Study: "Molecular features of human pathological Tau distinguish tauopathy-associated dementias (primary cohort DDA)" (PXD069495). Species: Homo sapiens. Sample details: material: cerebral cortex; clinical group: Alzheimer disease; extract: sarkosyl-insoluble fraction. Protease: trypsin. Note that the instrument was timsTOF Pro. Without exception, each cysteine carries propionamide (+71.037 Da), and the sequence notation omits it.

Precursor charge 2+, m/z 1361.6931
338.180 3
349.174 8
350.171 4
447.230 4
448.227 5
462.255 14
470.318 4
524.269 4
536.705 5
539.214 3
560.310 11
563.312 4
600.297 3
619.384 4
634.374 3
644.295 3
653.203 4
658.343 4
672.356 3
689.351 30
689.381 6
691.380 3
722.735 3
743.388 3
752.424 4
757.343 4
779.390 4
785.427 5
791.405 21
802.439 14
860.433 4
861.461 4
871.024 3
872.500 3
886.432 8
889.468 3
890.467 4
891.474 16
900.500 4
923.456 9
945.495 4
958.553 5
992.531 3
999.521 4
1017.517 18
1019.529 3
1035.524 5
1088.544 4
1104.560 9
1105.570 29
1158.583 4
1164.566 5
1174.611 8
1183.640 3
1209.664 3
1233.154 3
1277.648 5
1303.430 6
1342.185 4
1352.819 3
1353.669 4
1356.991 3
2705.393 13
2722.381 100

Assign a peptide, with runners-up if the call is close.
FLDALELSQSPMLLELMTEVLCR
Conf.: 99%
Other candidates: none

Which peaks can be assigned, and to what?
447.23 b4, 462.26 y3, 560.31 b5, 672.36 y5-H2O, 689.35 b6, 791.41 y6, 802.44 b7, 889.47 b8, 999.52 b9-H2O, 1017.52 b9, 1035.52 y8, 1104.56 b10, 1164.57 y9, 1277.65 y10, 2722.38 prec

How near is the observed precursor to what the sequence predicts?
The theoretical value, m/z 1361.6968, yields a relative error of -2.7 ppm.

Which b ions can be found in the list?
b4, b5, b6, b7, b8, b9 and b10.